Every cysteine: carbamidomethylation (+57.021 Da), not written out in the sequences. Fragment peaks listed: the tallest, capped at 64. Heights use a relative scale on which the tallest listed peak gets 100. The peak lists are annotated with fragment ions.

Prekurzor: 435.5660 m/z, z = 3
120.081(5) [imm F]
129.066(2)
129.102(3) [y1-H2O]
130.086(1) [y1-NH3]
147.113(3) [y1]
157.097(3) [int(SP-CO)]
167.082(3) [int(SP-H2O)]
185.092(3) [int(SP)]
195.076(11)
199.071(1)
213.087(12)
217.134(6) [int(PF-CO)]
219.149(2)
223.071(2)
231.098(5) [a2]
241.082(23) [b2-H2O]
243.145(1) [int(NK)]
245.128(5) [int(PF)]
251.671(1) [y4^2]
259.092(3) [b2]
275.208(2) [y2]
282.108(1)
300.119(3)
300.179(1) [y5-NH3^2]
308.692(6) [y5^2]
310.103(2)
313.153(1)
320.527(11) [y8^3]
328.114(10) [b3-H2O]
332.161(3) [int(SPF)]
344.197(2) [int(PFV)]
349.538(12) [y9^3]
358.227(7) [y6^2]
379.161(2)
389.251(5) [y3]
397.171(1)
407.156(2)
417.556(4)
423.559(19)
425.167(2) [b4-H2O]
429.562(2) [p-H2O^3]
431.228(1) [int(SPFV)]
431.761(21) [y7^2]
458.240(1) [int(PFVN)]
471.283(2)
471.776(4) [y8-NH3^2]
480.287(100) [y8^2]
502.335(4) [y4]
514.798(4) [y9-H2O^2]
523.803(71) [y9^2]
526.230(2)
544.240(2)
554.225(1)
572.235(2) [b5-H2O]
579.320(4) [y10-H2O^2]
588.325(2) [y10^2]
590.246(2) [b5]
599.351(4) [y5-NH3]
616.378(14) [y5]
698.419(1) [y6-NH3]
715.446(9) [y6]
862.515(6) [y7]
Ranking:
* EESPFVNINKK: 0.99
Modified residues: none | Chemical formula: C58H93N15O19 | Mass error: -0.8 ppm | Share of listed intensity explained: 84% | Cleavages seen: 10 of 10 | Observed mass: 1303.676 Da

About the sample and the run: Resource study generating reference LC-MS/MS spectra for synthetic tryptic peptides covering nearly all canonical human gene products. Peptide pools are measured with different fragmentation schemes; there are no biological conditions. Recorded for this sample: run type: standard. Fragmented using HCD. Material: synthetic peptides.